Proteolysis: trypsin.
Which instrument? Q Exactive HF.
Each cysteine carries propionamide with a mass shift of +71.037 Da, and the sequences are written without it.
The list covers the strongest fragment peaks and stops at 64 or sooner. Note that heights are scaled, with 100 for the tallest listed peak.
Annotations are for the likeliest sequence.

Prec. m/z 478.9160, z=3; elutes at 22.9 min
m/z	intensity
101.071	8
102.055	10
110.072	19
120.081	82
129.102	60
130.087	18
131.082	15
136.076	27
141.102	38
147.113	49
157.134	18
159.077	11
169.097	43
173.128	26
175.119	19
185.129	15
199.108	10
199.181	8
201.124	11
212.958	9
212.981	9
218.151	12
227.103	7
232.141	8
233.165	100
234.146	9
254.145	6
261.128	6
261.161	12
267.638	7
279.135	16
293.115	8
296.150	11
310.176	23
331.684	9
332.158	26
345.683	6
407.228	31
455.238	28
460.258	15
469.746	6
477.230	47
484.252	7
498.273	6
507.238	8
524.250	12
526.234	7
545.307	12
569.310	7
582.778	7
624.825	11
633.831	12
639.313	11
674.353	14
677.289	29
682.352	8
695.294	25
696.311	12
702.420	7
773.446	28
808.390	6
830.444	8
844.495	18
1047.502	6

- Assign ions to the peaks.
  y1: 147.113
y2: 218.151
y6: 545.307
y7: 674.353
y9: 830.444
y10++: 484.252
y12++: 569.310
y13++: 633.831
y14++: 682.352
y14+++: 455.238
b2: 169.097
y1-H2O: 129.102
y1-NH3: 130.087
y2-NH3: 201.124
y13-H2O++: 624.825
a2: 141.102
immonium E: 102.055
immonium H: 110.072

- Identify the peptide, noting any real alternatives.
  APELGHGVEGGNVAK
Posterior probability: 0.99